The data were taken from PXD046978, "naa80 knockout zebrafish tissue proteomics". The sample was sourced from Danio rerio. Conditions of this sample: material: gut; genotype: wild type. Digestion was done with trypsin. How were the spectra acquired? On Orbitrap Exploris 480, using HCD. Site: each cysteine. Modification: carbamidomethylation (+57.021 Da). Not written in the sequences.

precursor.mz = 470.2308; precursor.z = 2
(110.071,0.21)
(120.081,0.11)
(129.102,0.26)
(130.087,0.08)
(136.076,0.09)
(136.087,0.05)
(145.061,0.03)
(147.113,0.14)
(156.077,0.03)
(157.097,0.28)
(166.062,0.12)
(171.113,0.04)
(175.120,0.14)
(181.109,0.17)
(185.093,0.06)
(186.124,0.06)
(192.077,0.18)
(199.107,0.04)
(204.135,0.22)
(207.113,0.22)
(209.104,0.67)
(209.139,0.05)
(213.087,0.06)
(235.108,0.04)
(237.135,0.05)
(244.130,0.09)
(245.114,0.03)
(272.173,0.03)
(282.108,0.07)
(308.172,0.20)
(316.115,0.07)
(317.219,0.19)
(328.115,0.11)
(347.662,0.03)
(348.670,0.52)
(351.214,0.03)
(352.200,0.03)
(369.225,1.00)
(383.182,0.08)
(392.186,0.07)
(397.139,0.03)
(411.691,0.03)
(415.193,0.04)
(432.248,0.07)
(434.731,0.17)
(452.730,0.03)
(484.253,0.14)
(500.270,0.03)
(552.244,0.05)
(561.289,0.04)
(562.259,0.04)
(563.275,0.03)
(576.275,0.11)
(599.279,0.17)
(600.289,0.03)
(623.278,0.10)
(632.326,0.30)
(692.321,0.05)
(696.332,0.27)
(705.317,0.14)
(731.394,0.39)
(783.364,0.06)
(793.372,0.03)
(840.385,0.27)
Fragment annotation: 129.102: a2; 145.061: int GS; 157.097: b2; 175.120: y1; 185.093: int SP; 213.087: int PD; 244.130: b3; 272.173: y2; 328.115: int PDD; 348.670: y6^2; 351.214: y3-H2O; 352.200: y3-NH3; 369.225: y3; 383.182: y7-H2O^2; 392.186: y7^2; 411.691: y8-H2O^2; 484.253: y4; 599.279: y5; 696.332: y6; 783.364: y7; 840.385: y8
Sequence: VGSPDDPPR
Estimated confidence: 99%
Competing matches: none
PTMs: none; Calculated mass: 938.4458 Da; Intensity explained: 44%; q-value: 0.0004; Protein's organism: Danio rerio; Neutral mass: 938.447 Da; Specificity: one end was not made by the enzyme; Residues whose order the peaks leave open: none